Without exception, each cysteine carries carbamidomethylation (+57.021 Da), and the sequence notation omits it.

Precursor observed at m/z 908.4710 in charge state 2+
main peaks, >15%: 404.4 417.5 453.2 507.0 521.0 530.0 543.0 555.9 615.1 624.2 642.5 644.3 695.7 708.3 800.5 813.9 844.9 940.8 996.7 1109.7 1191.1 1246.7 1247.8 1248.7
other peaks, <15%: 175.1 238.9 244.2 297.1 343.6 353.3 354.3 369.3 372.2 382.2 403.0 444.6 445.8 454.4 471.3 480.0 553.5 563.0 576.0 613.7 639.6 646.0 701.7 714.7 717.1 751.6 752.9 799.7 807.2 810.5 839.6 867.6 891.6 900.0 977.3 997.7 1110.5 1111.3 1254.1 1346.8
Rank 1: AGSVGVVHLEFNSDKTR
Probability correct: 0.99
Other possibilities: none found
Modified residues: none
Cleavages seen: 10 of 16
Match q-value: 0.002
From protein: 6-phosphogluconolactonase (FOXG_10324, A0A0J9VG67)
Position in protein: 112-128
Protein's organism: Fusarium oxysporum
Order taken from the database: A1-G2, S3-V4, F11-D14, K15-T16
Peak annotations: {"y1": 175.1, "b5-H2O": 354.3, "b5": 372.2, "y3": 404.4, "b6": 471.3, "y10²⁺": 624.2, "y13²⁺": 751.6, "y15²⁺": 844.9, "y7": 867.6, "y8": 996.7, "y8 M+1": 997.7, "y9": 1109.7, "y9 M+1": 1110.5, "y10": 1246.7, "y10 M+1": 1247.8}

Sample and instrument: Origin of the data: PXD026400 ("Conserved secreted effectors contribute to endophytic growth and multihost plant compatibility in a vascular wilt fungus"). Species sampled: Fusarium oxysporum f. sp. lycopersici 4287. The study looks for fungal effectors (Early Root Compatibility effectors) that Fusarium oxysporum secretes during early growth on host and non-host plant roots. Secreted proteins were profiled by LC-MS/MS from apoplastic fluid of infected tomato roots or from fungal culture filtrate. Only one run, likely a culture filtrate sample, is included here. Experimental condition: strain: 4287; extract: secreted proteins, 3 kDa cutoff concentrate, in-gel trypsin digest. Proteins were subjected to digestion with trypsin. Note that the instrument was LTQ Orbitrap Elite. MS2 resolution: low (0.5 m/z tolerance).